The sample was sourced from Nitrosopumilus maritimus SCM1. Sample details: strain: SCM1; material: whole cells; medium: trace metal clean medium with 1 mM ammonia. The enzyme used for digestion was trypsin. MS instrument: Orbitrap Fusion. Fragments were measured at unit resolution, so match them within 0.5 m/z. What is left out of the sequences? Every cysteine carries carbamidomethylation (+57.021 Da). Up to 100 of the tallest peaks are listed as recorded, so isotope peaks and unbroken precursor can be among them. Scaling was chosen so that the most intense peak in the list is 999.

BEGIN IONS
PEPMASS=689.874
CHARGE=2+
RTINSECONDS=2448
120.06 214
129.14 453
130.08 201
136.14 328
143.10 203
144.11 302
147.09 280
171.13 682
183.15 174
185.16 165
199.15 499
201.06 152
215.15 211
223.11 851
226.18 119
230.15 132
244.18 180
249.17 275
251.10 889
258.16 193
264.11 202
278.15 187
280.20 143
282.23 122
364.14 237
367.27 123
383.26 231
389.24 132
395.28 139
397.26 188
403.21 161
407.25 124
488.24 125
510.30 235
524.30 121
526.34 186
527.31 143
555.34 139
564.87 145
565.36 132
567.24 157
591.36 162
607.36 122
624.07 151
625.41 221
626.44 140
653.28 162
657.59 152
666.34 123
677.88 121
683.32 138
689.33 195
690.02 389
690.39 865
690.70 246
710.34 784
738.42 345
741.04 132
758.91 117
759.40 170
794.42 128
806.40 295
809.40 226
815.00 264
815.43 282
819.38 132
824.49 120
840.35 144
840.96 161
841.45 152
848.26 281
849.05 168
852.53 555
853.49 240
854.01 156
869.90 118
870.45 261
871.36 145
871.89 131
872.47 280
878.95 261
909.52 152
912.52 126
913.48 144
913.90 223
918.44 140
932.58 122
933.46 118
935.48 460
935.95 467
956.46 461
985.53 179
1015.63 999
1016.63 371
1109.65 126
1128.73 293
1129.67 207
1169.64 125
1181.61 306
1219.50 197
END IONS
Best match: SYIYNLVEHLK (confidence 99%)
Modifications: none
Chemical formula: C65H99N15O18
Theoretical neutral mass: 1377.7293 Da
Bonds covered: 8 of 10
From protein: Aldehyde dehydrogenase (Nmar_1608, A9A626)
Species: Nitrosopumilus maritimus
Order not fixed by the main ion series: S1-Y2, H9-L10
Annotation: 129.14 = y_1-H2O, 136.14 = Y immonium, 147.09 = y_1, 223.11 = a_2, 251.10 = b_2, 364.14 = b_3, 397.26 = y_3, 526.34 = y_4, 527.31 = b_4, 564.87 = y_9++, 607.36 = y_5-H2O, 625.41 = y_5, 738.42 = y_6, 852.53 = y_7, 1015.63 = y_8, 1016.63 = y_8 isotope, 1128.73 = y_9, 1129.67 = y_9 isotope